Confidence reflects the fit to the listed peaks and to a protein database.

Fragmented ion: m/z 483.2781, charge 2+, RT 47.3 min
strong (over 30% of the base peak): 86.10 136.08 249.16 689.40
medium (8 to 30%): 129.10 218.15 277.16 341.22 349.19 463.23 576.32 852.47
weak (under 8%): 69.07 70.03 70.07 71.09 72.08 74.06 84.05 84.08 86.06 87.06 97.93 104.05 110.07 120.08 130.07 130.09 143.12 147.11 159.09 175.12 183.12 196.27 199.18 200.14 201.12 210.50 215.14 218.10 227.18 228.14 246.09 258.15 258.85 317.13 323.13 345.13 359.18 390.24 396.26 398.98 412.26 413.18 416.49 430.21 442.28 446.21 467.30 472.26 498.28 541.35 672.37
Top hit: LYLLNMAK - almost certain, 99%
Mods: none; Formula: C45H76N10O11S; Precursor mass error: +0.1 ppm; Matched intensity: 88%; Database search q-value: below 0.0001; Protein match: T-complex protein 1 subunit delta (FUG_LOCUS145491, A0A2H3G4N4); Taxon: Gibberella zeae
Interpreted peaks:
- immonium K-NH3, 84.08
- immonium L/I, 86.10
- immonium N, 87.06
- immonium M, 104.05
- y1-H2O, 129.10
- y1-NH3, 130.09
- immonium Y, 136.08
- y1, 147.11
- LL-CO internal, 199.18
- y2-H2O, 200.14
- y2-NH3, 201.12
- NM-CO internal, 218.10
- y2, 218.15
- LL internal, 227.18
- LN internal, 228.14
- NM internal, 246.09
- a2, 249.16
- b2, 277.16
- NMA internal, 317.13
- LLN internal, 341.22
- y3, 349.19
- LNM internal, 359.18
- b3, 390.24
- LNMA internal, 430.21
- y4-NH3, 446.21
- y4, 463.23
- LLNM internal, 472.26
- y5, 576.32
- y6-NH3, 672.37
- y6, 689.40
- y7, 852.47

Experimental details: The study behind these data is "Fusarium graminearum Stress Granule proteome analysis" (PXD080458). The specimen is from Fusarium graminearum. The study characterises heat shock-induced stress granule-like structures in the wheat pathogen Fusarium graminearum, using purification followed by RNA-seq and proteomics. Proteins in the stress granule-enriched fraction were compared with whole-cell lysate under heat shock to find putative stress granule components, such as the mRNA export factor FgYra1. Enzyme used for proteolysis: trypsin. Spectrometer: Q Exactive.